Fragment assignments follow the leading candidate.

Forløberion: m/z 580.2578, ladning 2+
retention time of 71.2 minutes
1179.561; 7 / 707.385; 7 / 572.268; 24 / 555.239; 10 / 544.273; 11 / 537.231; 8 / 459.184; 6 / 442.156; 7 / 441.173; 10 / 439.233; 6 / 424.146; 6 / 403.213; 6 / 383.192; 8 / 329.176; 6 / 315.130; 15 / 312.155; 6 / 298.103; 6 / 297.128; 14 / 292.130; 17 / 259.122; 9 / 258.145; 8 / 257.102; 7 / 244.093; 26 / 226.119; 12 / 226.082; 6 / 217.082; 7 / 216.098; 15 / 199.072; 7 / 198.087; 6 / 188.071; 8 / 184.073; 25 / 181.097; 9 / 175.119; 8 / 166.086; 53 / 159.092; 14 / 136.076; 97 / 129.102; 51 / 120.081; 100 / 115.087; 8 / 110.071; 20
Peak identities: [(120.081, "imm(F)"), (136.076, "imm(Y)"), (166.086, "y1"), (216.098, "a2"), (226.082, "b2-H2O"), (244.093, "b2"), (258.145, "int(SGL)"), (292.130, "int(YQ)"), (297.128, "y2"), (298.103, "b3-NH3"), (315.130, "b3"), (441.173, "b5-H2O"), (442.156, "b5-NH3"), (459.184, "b5"), (544.273, "a6"), (555.239, "b6-NH3"), (572.268, "b6")]
Rank 1: NEASGLYQMF
Probability: 99%
Modifications: none
Formula: C51H74N12O17S
Explained intensity: 63%
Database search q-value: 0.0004

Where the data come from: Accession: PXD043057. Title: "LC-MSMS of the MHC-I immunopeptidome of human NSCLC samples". The sample originates from Homo sapiens. Experimental condition: material: lung tumor tissue; clinical group: non-small cell lung carcinoma; extract: MHC class I immunoprecipitation (W6/32), eluted peptides. The peptides were not produced by a protease digestion step. Mass spectrometer: orbitrap.